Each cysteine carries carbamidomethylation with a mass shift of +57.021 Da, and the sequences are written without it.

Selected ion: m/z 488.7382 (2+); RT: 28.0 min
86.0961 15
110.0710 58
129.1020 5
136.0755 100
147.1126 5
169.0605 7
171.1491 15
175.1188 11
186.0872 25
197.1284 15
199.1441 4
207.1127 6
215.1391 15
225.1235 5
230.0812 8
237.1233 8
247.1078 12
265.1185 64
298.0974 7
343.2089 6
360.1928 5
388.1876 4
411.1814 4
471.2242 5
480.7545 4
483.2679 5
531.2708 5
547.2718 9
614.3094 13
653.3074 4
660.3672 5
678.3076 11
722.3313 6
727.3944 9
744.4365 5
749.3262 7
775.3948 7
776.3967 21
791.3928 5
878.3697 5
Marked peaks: imm. L/I at 86.10, b2-NH3 at 169.06, y1 at 175.12, b2 at 186.09, y3 at 343.21, y5 at 531.27, y6-CH4SO at 614.31, y6 at 678.31, y7-CH4SO at 727.39, y7 at 791.39
Possible peptides: {"GQIM[+15.9949]GMPAR": 0.80, "GQIMGM[+15.9949]PAR": 0.15}
Localization is not certain.
Observed mass: 975.462 Da

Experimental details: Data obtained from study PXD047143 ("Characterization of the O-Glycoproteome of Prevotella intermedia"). Sampled organism(s): Prevotella intermedia ATCC 25611 = DSM 20706. The sample: strain: ATCC 25611. The proteins were cleaved with trypsin. The mass spectrometer used was Orbitrap Fusion Lumos, with HCD as the fragmentation method.